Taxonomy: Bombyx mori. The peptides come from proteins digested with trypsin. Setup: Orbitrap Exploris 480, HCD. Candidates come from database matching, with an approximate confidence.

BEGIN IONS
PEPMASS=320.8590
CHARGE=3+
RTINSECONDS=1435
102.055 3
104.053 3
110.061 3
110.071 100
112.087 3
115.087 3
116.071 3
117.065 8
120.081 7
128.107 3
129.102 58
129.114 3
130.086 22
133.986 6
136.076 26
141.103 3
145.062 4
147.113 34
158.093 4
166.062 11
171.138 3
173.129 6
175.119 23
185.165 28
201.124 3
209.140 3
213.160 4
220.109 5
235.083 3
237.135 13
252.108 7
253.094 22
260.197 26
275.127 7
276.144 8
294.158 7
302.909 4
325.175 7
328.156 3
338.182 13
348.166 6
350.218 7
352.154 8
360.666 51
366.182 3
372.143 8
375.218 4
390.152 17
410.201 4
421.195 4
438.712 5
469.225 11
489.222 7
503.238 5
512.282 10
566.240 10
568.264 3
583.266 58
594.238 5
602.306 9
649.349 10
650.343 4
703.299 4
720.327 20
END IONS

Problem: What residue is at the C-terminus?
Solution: That is lysine (K).

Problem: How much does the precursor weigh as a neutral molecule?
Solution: 959.555 Da, found by subtracting 1.00728 from the m/z and multiplying the difference by 3.

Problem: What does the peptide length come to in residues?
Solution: The peptide has 8 residues.

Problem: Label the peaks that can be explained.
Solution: y1 at 147.113; y2 at 260.197; y3 at 375.218; y4 at 512.282; y5 at 649.349; y5(2+) at 325.175; b2 at 213.160; y1-H2O at 129.102; y1-NH3 at 130.086; a2 at 185.165; int. LVH at 350.218; int. HHD at 390.152; int. VHHD at 489.222; int. HHDI at 503.238; H immonium at 110.071

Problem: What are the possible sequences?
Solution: VLVHHDIK
Confidence: almost certain, 99%

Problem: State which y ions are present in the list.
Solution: y1, y2, y3, y4 and y5.

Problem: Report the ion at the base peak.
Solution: Assignment for m/z 110.071: H immonium, i.e. the immonium ion of histidine.

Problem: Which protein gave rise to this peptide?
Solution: Importin subunit alpha (101747136, A0A8R1WMV6), residues 365 to 372.

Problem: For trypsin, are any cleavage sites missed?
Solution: It has none.